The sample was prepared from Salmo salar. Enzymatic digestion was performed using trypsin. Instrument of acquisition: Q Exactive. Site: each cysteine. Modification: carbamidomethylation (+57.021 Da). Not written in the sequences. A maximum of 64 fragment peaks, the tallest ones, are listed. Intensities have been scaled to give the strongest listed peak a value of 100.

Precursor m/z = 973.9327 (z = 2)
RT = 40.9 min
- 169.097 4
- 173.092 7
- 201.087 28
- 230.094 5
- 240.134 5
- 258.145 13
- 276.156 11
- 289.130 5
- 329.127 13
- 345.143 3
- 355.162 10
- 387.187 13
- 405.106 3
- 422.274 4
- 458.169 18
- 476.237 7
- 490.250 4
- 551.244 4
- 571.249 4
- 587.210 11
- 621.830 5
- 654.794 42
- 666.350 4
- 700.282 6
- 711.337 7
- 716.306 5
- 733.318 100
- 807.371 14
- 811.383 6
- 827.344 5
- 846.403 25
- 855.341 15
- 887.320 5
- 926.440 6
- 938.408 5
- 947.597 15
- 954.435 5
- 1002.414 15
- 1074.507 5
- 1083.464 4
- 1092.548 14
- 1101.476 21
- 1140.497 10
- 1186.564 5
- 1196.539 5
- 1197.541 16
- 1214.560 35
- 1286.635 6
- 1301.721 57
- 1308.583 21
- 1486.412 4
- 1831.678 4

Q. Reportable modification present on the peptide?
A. None.

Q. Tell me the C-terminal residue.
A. It is lysine (K).

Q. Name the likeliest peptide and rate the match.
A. CKDEQGHFVLPCAEEK, 0.90

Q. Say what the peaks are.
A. 276.156 y2, 476.237 y4, 733.318 y6, 846.403 y7, 1092.548 y9, 1286.635 y11, 289.130 b2, 855.341 b7, 1002.414 b8, 1101.476 b9, 551.244 b9++, 1214.560 b10, 258.145 y2-H2O, 387.187 y3-H2O, 716.306 y6-NH3, 700.282 b6-H2O, 1083.464 b9-H2O, 1196.539 b10-H2O, 1197.541 b10-NH3, 827.344 a7, 1186.564 a10, 173.092 int AE-CO, 201.087 int AE, 329.127 int PCA, 458.169 int PCAE, 587.210 int PCAEE